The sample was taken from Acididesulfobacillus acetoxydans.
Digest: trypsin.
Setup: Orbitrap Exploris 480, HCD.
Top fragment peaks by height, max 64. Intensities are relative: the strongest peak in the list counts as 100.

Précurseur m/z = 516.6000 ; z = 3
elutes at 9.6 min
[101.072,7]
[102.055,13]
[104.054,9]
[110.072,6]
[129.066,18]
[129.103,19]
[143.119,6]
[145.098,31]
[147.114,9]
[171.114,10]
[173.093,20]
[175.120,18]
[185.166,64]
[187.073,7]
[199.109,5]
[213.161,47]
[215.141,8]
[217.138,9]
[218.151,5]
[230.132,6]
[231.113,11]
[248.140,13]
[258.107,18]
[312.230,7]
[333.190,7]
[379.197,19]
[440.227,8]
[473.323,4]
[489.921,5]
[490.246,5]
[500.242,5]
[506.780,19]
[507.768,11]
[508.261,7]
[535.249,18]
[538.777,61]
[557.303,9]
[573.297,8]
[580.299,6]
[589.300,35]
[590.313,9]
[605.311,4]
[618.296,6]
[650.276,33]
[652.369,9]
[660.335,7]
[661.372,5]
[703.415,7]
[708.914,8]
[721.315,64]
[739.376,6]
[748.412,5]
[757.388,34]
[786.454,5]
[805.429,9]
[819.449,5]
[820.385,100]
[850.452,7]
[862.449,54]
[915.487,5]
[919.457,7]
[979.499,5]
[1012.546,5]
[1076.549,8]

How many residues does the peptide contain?
Residue count: 14.

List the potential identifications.
AGEITPEM(ox)ETVAKR
Match probability: 99%

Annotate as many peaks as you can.
a2: 101.07
E immonium: 102.06
M immonium: 104.05
b2: 129.07
y1: 175.12
b3: 258.11
y4: 473.32
y8++: 490.25
y9-CH4SO++: 506.78
y9++: 538.78
y10-CH4SO++: 557.30
y10-H2O++: 580.30
y10++: 589.30
y6: 703.42
y7-CH4SO: 786.45
y7: 850.45
y8: 979.50
y9-CH4SO: 1012.55
y9: 1076.55
Looks chimeric with: LVVADSDSAR/2 at m/z 516.77, with b2 213.16, b3 312.23, y3 333.19, y5 535.25, y6 650.28, y7 721.32, y8 820.39, y9 919.46